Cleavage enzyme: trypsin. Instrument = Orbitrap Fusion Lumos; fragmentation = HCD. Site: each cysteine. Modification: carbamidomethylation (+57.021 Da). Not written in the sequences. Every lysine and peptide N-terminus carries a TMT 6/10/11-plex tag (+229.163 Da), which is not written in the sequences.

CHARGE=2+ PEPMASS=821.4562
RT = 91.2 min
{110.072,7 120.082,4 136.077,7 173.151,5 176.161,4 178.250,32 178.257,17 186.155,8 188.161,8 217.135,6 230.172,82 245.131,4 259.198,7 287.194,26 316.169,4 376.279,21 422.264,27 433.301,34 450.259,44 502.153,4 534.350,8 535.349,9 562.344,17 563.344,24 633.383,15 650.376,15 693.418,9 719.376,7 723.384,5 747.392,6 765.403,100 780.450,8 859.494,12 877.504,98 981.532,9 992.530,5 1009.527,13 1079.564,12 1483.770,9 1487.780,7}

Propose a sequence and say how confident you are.
GYISDPFAEGK, probability 0.99

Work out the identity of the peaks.
Imm-F at 120.082; Imm-Y at 136.077; int(PF-CO) at 217.135; tag ion at 230.172; int(PF) at 245.131; a1 at 259.198; b1 at 287.194; int(PFA) at 316.169; y1 at 376.279; a2 at 422.264; y2 at 433.301; b2 at 450.259; a3 at 535.349; y3 at 562.344; b3 at 563.344; y4 at 633.383; b4 at 650.376; b5-H2O at 747.392; b5 at 765.403; y5 at 780.450; y6-H2O at 859.494; y6 at 877.504; a7 at 981.532; y7 at 992.530; b7 at 1009.527; y8 at 1079.564

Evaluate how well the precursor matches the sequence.
The computed m/z is 821.4481; the error is therefore +9.9 ppm.

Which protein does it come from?
pPIWI-RE three-gene island domain-containing protein (Dhaf_0646, B8FVS5), residues 541 to 551.